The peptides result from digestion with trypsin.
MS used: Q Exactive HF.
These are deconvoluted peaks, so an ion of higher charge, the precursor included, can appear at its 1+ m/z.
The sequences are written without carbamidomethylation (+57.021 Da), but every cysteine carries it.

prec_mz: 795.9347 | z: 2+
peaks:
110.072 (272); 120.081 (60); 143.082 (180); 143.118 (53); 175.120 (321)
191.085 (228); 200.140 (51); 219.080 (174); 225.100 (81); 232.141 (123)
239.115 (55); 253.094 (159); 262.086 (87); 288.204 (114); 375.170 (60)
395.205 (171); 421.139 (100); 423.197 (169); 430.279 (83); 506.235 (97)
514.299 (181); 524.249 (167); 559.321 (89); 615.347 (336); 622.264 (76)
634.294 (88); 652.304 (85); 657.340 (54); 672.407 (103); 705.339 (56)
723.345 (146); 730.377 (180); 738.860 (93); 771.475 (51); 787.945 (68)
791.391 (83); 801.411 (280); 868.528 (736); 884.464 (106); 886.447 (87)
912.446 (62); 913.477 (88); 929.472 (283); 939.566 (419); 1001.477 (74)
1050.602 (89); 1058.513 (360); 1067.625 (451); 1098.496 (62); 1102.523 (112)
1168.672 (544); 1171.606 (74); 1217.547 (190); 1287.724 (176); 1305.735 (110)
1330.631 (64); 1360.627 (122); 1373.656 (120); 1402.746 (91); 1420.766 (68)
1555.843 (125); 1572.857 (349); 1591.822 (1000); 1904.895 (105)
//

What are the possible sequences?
{"AVDHTQAPVLEALAR": 0.99}

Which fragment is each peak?
175.12 (y1) | 430.28 (y4) | 559.32 (y5) | 672.41 (y6) | 771.48 (y7) | 868.53 (y8) | 939.57 (y9) | 1067.63 (y10) | 1168.67 (y11) | 1305.74 (y12) | 1420.77 (y13) | 423.20 (b4) | 524.25 (b5) | 652.30 (b6) | 723.35 (b7) | 1050.60 (y10-17) | 1287.72 (y12-18) | 1402.75 (y13-18) | 506.24 (b5-18) | 634.29 (b6-18) | 705.34 (b7-18) | 143.12 (a2) | 395.21 (a4) | 225.10 (int. DH-28) | 239.12 (int. HT) | 253.09 (int. DH) | 110.07 (Imm-H)

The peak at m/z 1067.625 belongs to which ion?
You are looking at y10 at m/z 1067.625, which corresponds to the last 10 residues (QAPVLEALAR), charge 1+.

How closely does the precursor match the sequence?
Theoretical m/z 795.9336; mass error +1.4 ppm.

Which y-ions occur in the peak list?
y1, y4, y5, y6, y7, y8, y9, y10, y11, y12 and y13.

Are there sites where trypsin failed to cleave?
Missed cleavages: none.